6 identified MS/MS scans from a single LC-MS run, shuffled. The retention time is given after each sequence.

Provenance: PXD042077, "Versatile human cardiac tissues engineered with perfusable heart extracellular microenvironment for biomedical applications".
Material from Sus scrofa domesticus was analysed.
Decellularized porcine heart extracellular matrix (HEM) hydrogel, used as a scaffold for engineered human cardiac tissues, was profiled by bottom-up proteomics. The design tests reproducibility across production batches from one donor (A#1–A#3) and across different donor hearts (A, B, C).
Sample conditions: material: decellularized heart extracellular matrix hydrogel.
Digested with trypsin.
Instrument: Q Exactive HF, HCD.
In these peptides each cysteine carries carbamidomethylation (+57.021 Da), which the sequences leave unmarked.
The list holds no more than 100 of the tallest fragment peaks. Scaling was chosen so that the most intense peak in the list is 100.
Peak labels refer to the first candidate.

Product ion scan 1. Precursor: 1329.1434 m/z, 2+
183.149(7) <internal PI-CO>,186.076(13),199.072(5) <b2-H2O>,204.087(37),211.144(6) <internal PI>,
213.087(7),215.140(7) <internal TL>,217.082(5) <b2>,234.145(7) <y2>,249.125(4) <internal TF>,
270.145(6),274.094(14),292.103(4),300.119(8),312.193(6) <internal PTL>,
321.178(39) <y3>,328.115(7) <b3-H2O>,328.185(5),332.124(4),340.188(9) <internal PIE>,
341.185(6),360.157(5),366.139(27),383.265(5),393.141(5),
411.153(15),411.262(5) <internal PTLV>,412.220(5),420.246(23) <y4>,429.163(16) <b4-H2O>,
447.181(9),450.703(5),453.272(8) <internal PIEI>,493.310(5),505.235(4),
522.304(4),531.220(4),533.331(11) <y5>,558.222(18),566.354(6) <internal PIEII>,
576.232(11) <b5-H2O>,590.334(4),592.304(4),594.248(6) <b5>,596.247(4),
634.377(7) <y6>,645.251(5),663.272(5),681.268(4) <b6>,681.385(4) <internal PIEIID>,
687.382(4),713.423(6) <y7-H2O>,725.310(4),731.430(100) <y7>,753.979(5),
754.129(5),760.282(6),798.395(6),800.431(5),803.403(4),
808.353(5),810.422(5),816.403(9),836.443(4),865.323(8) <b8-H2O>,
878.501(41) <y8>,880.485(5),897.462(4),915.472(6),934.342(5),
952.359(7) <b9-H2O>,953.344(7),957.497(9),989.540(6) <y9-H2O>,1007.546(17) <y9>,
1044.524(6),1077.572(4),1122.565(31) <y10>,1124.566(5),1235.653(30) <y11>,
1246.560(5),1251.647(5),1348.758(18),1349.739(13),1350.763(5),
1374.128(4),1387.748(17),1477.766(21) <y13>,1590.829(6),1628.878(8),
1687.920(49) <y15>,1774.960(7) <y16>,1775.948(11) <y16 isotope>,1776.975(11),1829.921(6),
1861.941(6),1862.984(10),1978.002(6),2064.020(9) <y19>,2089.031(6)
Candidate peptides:
#1 ESETFSDSSPIEIIDEFPTLVSSK	99%
Retention time: 50.5 min

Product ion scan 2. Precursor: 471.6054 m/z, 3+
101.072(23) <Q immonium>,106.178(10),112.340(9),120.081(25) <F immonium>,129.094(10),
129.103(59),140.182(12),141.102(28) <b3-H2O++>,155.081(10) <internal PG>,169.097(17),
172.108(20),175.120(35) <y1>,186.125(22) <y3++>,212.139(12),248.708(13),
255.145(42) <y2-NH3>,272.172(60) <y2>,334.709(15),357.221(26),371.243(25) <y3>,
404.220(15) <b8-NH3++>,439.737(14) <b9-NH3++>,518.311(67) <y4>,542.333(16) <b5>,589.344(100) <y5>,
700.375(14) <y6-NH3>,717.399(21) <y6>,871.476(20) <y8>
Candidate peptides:
#1 GIKKDPGQAFVPR	99%
Retention time: 27.9 min

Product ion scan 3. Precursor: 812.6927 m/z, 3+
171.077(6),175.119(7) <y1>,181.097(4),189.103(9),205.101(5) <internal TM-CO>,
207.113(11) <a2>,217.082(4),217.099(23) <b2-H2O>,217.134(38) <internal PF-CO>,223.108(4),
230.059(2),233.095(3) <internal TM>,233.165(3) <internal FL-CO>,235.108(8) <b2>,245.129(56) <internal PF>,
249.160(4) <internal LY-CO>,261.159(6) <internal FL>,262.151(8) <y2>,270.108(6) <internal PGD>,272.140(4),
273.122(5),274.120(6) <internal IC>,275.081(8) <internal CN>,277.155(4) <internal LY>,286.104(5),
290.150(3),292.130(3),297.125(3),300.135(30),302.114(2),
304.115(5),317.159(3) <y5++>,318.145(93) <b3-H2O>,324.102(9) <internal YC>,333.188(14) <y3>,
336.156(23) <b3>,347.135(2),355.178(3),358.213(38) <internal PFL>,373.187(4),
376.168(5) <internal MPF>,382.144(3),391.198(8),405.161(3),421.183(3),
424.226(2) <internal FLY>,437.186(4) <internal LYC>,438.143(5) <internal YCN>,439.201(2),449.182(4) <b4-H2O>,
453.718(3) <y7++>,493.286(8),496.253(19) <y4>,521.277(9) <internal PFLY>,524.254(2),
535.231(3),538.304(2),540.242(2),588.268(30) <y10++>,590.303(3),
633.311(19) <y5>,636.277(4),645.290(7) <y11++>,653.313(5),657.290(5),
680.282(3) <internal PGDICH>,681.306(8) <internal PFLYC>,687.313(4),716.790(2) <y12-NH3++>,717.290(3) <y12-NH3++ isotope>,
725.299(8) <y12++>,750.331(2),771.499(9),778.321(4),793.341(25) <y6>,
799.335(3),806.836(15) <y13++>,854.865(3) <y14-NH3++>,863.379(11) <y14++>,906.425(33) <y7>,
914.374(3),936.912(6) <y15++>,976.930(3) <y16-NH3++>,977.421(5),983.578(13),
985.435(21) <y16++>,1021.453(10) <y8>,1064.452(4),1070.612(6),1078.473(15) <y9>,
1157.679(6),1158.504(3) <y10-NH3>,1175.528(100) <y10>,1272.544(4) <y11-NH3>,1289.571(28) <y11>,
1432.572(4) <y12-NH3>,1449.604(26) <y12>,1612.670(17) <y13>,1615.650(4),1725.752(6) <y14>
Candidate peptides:
#1 FSTMPFLYCNPGDICHYASR	99%
Retention time: 41.2 min

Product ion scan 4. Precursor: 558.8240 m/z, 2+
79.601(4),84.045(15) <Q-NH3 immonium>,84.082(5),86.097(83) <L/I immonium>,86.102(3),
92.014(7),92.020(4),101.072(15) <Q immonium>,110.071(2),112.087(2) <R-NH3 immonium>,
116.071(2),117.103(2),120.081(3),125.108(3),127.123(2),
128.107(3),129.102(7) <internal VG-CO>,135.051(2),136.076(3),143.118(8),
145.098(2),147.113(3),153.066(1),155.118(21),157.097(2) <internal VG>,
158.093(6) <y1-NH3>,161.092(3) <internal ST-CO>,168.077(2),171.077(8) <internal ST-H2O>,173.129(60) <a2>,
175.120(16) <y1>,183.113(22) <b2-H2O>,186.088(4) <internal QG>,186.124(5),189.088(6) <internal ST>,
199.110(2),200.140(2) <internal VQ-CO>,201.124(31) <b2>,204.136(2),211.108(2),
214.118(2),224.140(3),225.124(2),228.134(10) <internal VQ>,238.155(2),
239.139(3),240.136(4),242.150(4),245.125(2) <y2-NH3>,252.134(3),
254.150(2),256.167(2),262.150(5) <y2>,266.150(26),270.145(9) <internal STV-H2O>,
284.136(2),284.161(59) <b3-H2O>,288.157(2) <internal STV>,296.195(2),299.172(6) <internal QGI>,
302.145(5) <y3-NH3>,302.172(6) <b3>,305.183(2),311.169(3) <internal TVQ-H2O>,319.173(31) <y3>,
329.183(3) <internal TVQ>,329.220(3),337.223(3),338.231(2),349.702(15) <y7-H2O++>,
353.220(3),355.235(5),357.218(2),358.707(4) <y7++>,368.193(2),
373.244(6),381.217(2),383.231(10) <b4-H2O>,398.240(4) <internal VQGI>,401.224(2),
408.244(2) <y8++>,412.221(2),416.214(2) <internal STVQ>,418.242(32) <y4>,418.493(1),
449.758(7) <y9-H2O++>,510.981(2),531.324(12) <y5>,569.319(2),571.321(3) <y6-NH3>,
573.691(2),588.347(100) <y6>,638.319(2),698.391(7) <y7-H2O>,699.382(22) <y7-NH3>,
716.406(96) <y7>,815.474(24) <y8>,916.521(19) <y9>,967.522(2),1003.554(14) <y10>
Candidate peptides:
#1 LSTVQGIVGSR	99%
Retention time: 33.6 min

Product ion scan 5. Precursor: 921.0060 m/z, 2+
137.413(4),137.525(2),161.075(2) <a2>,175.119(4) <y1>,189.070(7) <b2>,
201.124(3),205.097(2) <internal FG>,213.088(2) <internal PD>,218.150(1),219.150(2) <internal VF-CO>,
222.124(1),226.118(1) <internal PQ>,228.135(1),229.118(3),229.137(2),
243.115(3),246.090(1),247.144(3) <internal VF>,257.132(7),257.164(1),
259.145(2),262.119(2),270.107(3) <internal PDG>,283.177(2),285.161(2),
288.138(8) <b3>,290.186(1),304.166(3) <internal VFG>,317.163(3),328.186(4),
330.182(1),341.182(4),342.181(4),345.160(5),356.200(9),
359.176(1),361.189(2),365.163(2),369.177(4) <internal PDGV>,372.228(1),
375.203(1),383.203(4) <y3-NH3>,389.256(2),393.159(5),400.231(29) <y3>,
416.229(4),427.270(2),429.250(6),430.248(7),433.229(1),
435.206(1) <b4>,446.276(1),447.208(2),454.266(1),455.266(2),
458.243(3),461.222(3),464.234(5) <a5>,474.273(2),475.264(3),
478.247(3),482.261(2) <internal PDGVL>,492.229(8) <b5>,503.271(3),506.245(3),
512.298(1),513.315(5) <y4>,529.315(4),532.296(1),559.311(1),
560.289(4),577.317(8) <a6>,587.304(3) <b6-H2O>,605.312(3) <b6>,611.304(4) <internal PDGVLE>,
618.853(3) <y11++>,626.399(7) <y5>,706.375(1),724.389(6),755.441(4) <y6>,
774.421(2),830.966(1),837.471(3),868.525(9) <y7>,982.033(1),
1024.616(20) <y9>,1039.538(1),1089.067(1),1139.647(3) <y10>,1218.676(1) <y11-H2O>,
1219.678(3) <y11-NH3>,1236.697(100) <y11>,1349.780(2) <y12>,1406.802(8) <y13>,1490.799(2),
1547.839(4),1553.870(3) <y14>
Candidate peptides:
#1 GMVFGIPDGVLELIPQR	99%
Retention time: 50.3 min

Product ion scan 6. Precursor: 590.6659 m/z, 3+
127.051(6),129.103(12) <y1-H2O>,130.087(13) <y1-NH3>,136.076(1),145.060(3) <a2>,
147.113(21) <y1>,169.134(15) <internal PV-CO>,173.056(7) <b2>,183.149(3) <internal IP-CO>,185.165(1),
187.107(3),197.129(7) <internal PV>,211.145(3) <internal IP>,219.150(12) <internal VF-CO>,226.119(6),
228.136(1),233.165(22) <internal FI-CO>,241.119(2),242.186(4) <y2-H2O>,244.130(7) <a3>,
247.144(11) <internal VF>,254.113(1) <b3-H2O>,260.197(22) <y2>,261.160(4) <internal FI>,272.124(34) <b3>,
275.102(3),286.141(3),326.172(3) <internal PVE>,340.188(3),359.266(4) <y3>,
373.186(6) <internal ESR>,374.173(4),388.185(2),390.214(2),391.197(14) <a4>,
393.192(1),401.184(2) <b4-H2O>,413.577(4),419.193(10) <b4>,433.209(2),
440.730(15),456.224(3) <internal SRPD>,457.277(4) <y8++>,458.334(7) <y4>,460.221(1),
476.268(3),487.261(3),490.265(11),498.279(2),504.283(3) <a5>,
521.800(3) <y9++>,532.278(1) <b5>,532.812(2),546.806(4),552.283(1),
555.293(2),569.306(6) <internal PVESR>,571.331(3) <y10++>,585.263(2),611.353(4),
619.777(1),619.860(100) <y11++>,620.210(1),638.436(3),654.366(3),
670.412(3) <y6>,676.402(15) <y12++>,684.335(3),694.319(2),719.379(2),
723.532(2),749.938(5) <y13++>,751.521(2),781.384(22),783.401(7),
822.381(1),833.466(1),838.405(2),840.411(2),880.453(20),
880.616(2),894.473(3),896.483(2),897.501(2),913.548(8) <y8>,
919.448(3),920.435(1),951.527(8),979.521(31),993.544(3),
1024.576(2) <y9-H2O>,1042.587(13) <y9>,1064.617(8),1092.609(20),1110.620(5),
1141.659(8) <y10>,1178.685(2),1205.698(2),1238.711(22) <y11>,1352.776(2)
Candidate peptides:
#1 GDVFIPVESRPDVVLK	99%
Retention time: 38.4 min